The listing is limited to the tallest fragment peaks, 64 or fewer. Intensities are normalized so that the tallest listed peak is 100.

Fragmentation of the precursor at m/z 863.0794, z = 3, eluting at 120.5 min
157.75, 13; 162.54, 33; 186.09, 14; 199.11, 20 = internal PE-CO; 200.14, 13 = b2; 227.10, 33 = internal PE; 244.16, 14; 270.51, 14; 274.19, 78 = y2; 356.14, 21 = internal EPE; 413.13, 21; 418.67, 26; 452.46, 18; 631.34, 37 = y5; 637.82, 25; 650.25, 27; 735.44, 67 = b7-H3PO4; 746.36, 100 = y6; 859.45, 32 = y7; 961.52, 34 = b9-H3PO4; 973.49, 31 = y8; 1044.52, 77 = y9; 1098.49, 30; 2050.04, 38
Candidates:
1. AKT[Phospho]PELLPEPEEEANIDLEDVR, 90%
Chemical formula: C108H176N27O44P | Calculated monoisotopic mass: 2586.2102 Da | Error: +2.4 ppm | Intensity explained: 66% | Protein match: Heterogeneous nuclear ribonucleoprotein U-like protein 2 (LOC113114317, A0A6P6QV41) | Protein positions: 183-204 | Measured neutral mass: 2586.216 Da | Order not fixed by the main ion series: A1-K2, T3-E13, L18-D20, V21-R22

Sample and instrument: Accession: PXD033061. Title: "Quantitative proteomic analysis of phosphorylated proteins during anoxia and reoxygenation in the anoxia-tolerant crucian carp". Taxonomy: Carassius carassius. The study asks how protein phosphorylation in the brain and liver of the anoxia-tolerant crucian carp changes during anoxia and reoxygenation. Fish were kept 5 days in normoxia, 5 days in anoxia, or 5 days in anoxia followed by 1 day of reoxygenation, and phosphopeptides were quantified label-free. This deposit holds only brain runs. Recorded for this sample: material: brain; extract: phosphopeptides (TiO2 enrichment). Proteolytic enzyme: trypsin. Mass spectrometer used: Q Exactive.